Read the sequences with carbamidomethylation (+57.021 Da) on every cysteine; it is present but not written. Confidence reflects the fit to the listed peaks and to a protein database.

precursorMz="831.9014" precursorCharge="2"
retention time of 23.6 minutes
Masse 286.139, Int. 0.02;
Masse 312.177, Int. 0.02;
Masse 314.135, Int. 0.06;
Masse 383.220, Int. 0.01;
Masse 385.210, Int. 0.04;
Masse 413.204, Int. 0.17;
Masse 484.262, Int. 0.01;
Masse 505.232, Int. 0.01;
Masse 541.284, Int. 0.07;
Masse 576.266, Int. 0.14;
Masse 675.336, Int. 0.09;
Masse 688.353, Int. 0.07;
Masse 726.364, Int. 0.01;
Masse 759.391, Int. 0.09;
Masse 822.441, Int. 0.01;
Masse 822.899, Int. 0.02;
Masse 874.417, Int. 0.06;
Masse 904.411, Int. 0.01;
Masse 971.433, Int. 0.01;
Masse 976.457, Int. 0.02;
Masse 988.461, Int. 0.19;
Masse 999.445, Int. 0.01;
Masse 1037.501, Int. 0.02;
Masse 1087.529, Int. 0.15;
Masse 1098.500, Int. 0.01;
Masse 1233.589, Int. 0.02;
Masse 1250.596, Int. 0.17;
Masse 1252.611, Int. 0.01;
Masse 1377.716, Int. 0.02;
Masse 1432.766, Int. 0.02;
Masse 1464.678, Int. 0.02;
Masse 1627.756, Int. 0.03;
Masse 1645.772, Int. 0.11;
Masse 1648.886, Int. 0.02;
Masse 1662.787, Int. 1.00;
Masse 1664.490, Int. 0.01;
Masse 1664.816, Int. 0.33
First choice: [+27.9949]-LGDVYVNDAFGTAHR (0.90)
Mods: formylation on the N-terminus | Molecular formula: C73H107N21O24 | Calculated mass: 1661.7798 Da | Precursor error: +5.1 ppm | Residues the ladder does not order: L1-G2, T12-A13, H14-R15
Labelled peaks:
precursor+	1662.787
y9+	988.461
y11+	1250.596
b4+	413.204
y10+	1087.529
b5+	576.266
y7+	759.391
b6+	675.336
y5+	541.284
y6+	688.353
b3+	314.135
y8+	874.417
a4+	385.210
y2+	312.177
precursor-H2O++	822.899
a3+	286.139
y13+	1464.678
y4+	484.262
b8+	904.411
y9-NH3+	971.433

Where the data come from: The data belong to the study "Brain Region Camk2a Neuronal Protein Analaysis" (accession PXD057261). The origin of the sample is Mus musculus. Sample details: extract: BONCAT-labelled protein enrichment (DBCO beads). Enzymatic digestion was performed using trypsin. Acquisition instrument: timsTOF Pro.